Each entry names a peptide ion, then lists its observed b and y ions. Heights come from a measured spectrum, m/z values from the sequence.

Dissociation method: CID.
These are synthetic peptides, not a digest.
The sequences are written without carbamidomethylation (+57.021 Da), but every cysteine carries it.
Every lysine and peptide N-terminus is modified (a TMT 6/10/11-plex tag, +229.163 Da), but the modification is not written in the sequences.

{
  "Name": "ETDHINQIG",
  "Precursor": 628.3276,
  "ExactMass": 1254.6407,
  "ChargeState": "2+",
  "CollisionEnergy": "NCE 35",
  "mz_values": [356.6768,413.2188,431.2249,470.2403,534.2696,575.2874,590.8116,681.3679,712.3463,825.4304,939.4733],
  "intensity_values": [6,3,2,13,100,4,72,1,8,15,6],
  "ion": ["b(4)^2+","b(5)^2+","y(4)","b(6)^2+","b(7)^2+","b(3)","b(8)^2+","y(6)","b(4)","b(5)","b(6)"]
}

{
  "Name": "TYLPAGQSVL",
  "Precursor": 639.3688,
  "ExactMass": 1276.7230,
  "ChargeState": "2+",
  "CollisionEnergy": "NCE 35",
  "mz_values": [503.2824,574.3195,607.3653,671.3723,775.4551,960.5352,1047.5673],
  "intensity_values": [10,100,62,33,10,14,5],
  "ion": ["y(5)","y(6)","b(3)","y(7)","b(5)","b(7)","b(8)"]
}

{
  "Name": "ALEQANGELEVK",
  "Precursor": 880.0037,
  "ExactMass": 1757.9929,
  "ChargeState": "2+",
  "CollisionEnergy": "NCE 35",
  "mz_values": [301.2073,376.2757,414.2914,475.3441,543.3340,544.8111,604.3867,608.8404,671.3926,673.3617,729.9037,742.4297,846.5134,856.4726,903.5349,913.4941,1042.5366,1088.6149,1155.6207,1216.6735,1284.6633,1345.7161,1383.7317,1458.8002],
  "intensity_values": [48,91,35,12,100,37,4,5,57,5,32,11,8,9,2,8,4,53,3,48,6,41,39,43],
  "ion": ["b(1)","y(1)","b(2)","y(2)","b(3)","y(8)^2+","y(3)","y(9)^2+","b(4)","y(10)^2+","y(11)^2+","b(5)","y(5)","b(6)","y(6)","b(7)","b(8)","y(8)","b(9)","y(9)","b(10)","y(10)","b(11)","y(11)"]
}

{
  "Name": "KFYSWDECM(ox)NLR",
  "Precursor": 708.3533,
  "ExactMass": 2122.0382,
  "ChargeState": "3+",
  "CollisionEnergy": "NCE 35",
  "mz_values": [449.2836,492.7996,643.3527,838.3546,953.3815,984.5919],
  "intensity_values": [20,10,100,20,10,20],
  "ion": ["b(3)^2+","b(4)^2+","b(6)^2+","y(6)","y(7)","b(4)"]
}

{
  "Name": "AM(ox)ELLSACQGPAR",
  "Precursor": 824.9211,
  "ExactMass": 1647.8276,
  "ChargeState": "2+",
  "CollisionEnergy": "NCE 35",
  "mz_values": [301.2073,343.2088,344.6634,400.2303,448.2427,528.2889,536.7820,577.2853,601.3033,674.8210,688.3195,690.3694,759.3566,803.4534,846.3887,890.4855,959.4727,961.5226,1072.5568,1121.5532,1201.5994,1249.6118,1306.6333,1348.6348,1474.7231],
  "intensity_values": [27,12,2,18,5,12,5,31,11,16,38,31,38,100,71,15,45,16,63,17,18,18,38,24,17],
  "ion": ["b(1)","y(3)","y(6)^2+","y(4)","b(2)","y(5)","y(10)^2+","b(3)","y(11)^2+","y(12)^2+","y(6)","b(4)","y(7)","b(5)","y(8)","b(6)","y(9)","b(7)","y(10)","b(8)","y(11)","b(9)","b(10)","y(12)","b(12)"]
}

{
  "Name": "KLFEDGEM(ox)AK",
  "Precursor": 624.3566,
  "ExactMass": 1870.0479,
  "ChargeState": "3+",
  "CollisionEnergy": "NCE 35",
  "mz_values": [294.2177,350.7597,376.2757,424.2939,447.3128,448.2233,488.8152,546.3287,574.8394,586.2787,587.4281,594.3483,639.3607,712.8784,748.3970,780.4123,895.4393,976.6232,1024.4818,1091.6501],
  "intensity_values": [2,3,7,5,7,2,16,100,10,4,2,7,14,7,4,18,2,1,1,2],
  "ion": ["b(1)^2+","b(2)^2+","y(1)","b(3)^2+","y(2)","y(6)^2+","b(4)^2+","b(5)^2+","b(6)^2+","y(8)^2+","b(1)","y(3)","b(7)^2+","b(8)^2+","b(9)^2+","y(5)","y(6)","b(4)","y(7)","b(5)"]
}

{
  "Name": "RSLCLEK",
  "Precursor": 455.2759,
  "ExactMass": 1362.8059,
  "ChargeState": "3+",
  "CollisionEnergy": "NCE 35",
  "mz_values": [193.6393,237.1553,253.1628,293.6974,309.7048,373.7127,376.2757,386.2713,389.7202,430.2547,473.3033,489.7782,494.7760,505.3183,586.3874,618.4024,746.4181,778.4330,859.5021,891.5171,978.5491,988.5447],
  "intensity_values": [6,11,2,10,2,22,99,6,2,19,5,3,40,100,13,53,2,6,3,7,2,4],
  "ion": ["b(1)^2+","b(2)^2+","y(2)^2+","b(3)^2+","y(3)^2+","b(4)^2+","y(1)","b(1)","y(4)^2+","b(5)^2+","b(2)","y(6)^2+","b(6)^2+","y(2)","b(3)","y(3)","b(4)","y(4)","b(5)","y(5)","y(6)","b(6)"]
}

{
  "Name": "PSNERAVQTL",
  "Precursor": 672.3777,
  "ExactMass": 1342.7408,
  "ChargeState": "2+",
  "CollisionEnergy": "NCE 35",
  "mz_values": [233.1496,327.2230,344.2110,361.2082,407.2245,408.7323,414.2550,442.7430,460.2766,465.7538,492.2772,509.2698,528.2979,531.3137,556.3065,606.8303,657.3405,687.4148,813.4417,816.4574,884.4788,930.5003,983.5472,1017.5323,1111.6057],
  "intensity_values": [6,4,6,2,22,1,8,16,4,2,24,2,15,2,100,60,61,36,8,8,6,9,18,9,7],
  "ion": ["y(2)","b(1)","y(6)^2+","y(3)","b(5)^2+","y(7)^2+","b(2)","b(6)^2+","y(4)","y(8)^2+","b(7)^2+","y(9)^2+","b(3)","y(5)","b(8)^2+","b(9)^2+","b(4)","y(6)","b(5)","y(7)","b(6)","y(8)","b(7)","y(9)","b(8)"]
}

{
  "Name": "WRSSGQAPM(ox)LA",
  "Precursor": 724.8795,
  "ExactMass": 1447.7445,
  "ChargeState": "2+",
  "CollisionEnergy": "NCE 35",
  "mz_values": [350.1744,416.2495,447.2272,466.2510,501.7696,518.2643,550.2960,572.3506,623.8137,646.3229,659.3827,680.3557,746.4147,790.3763,803.4362,877.4084,931.4948,1002.5319,1033.5095,1246.6200],
  "intensity_values": [2,4,40,3,18,7,17,6,53,4,14,100,4,1,3,4,17,76,3,2],
  "ion": ["y(3)","b(1)","y(4)","b(6)^2+","b(7)^2+","y(5)","b(8)^2+","b(2)","b(9)^2+","y(6)","b(3)","b(10)^2+","b(4)","y(8)","b(5)","y(9)","b(6)","b(7)","y(10)","b(9)"]
}

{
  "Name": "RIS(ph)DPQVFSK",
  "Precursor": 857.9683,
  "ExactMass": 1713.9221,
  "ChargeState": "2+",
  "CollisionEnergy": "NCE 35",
  "mz_values": [376.2757,386.2713,463.3078,499.3554,503.7497,525.2951,608.7943,610.3762,626.8181,666.3538,670.3341,709.4446,781.3807,837.5032,934.5559,1049.5829,1105.5604,1216.5812,1252.6289,1329.6653,1339.6609],
  "intensity_values": [9,3,4,3,2,1,6,5,1,1,7,4,51,5,100,8,1,4,2,1,1],
  "ion": ["y(1)","b(1)","y(2)","b(2)","b(6)^2+","y(7)^2+","y(8)^2+","y(3)","b(8)^2+","b(3)","b(9)^2+","y(4)","b(4)","y(5)","y(6)","y(7)","b(7)","y(8)","b(8)","y(9)","b(9)"]
}

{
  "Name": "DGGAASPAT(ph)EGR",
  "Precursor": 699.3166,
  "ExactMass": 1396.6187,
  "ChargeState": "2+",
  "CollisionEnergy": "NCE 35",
  "mz_values": [232.1404,345.1971,355.6471,361.1830,399.1631,402.2186,459.2401,470.2002,498.7109,527.2217,530.2772,542.1970,601.3143,613.2341,688.3463,710.2869,785.3991,797.3189,856.4362,868.3560,939.3931,996.4146,1053.4360,1166.4928,1223.5143],
  "intensity_values": [28,46,3,59,2,4,100,12,7,22,24,10,60,17,48,21,10,21,12,9,76,4,25,8,4],
  "ion": ["y(2)","b(1)","y(6)^2+","y(3)","y(7)^2+","b(2)","b(3)","y(9)^2+","y(10)^2+","y(11)^2+","b(4)","y(4)","b(5)","y(5)","b(6)","y(6)","b(7)","y(7)","b(8)","y(8)","y(9)","y(10)","y(11)","b(10)","b(11)"]
}